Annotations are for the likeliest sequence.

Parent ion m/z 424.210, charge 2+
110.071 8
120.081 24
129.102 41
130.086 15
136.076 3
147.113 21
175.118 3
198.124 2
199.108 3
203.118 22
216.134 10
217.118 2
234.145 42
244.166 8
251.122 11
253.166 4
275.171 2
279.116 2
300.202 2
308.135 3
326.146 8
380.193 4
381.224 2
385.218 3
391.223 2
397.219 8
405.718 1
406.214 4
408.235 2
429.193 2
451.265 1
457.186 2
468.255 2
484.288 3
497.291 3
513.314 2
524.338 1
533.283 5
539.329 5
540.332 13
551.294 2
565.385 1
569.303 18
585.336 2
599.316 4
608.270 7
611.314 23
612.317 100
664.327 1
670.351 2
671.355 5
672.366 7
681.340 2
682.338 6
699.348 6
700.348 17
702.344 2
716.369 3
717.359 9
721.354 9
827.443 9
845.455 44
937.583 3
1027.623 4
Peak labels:
y1 147.113
y2 244.166
y3 381.224
y4 468.255
y5 569.303
y6 700.348
b2 279.116
y1-H2O 129.102
y1-NH3 130.086
y5-H2O 551.294
y6-H2O 682.338
a2 251.122
int(TSH-H2O) 308.135
int(TSH) 326.146
int(MTSH) 457.186
imm. H 110.071
imm. F 120.081
Candidate peptides:
1) FMTSHPK | firm
Modified residues: none | Formula: C38H58N10O10S | Monoisotopic mass: 846.4058 Da | Cleavages seen: 6 of 6 | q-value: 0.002 | Precursor neutral mass: 846.405 Da

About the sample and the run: Cleavage enzyme: trypsin. Data acquired on Orbitrap Exploris 480.